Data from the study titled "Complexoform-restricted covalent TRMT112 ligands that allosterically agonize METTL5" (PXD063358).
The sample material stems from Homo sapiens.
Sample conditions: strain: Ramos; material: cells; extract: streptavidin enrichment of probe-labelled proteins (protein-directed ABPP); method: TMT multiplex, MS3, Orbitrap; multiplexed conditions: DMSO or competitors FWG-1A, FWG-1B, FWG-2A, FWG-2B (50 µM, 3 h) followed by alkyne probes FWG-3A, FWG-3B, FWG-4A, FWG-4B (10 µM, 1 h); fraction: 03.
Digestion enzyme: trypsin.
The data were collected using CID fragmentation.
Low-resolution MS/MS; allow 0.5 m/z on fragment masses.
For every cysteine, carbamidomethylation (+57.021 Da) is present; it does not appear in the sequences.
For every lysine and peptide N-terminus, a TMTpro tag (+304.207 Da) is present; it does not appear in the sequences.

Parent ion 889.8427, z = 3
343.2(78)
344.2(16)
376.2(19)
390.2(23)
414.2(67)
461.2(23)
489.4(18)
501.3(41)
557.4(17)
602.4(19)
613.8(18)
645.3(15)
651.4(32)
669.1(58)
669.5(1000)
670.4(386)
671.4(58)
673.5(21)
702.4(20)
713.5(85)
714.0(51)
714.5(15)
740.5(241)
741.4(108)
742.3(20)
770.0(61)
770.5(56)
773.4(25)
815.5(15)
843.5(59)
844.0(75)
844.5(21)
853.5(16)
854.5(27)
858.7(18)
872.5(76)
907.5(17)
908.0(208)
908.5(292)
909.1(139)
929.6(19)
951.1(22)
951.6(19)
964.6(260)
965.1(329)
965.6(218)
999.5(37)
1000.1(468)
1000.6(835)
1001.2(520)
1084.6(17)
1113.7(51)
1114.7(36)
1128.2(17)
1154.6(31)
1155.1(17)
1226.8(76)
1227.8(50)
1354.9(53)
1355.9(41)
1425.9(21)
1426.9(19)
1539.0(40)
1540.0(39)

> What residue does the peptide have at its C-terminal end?
Residue: arginine (R).

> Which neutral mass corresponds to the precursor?
A neutral mass of 2666.506 Da follows from (m/z − 1.00728) × 3.

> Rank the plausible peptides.
ALLAGQAALLQALM[+15.9949]ELAPASAPAR
ID confidence: high
Other contenders: none

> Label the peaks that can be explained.
669.5 y7
1000.1 b17^2+
670.4 y7 iso1
965.1 b16^2+
740.5 y8
908.0 b15^2+
741.4 y8 iso1
713.5 b12^2+
343.2 y3
1226.8 b10
414.2 y4
770.0 b13^2+
843.5 b14^2+
1354.9 b11
1113.7 b9
1227.8 b10 iso1
501.3 y5
1355.9 b11 iso1
1539.0 b13
1540.0 b13 iso1
1114.7 b9 iso1
651.4 y7-H2O
673.5 b4
1425.9 b12
1426.9 b12 iso1
602.4 b3
929.6 b7
376.2 b1
489.4 b2
853.5 y9

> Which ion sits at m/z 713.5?
m/z 713.5: b12^2+, the first 12 residues (ALLAGQAALLQA), charge 2+.

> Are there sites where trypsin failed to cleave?
No missed sites.

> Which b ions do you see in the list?
b1, b2, b3, b4, b7, b9, b10, b11, b12, b13, b14, b15, b16 and b17.

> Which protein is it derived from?
Protein HGH1 homolog (HGH1, Q9BTY7), residues 56 to 79.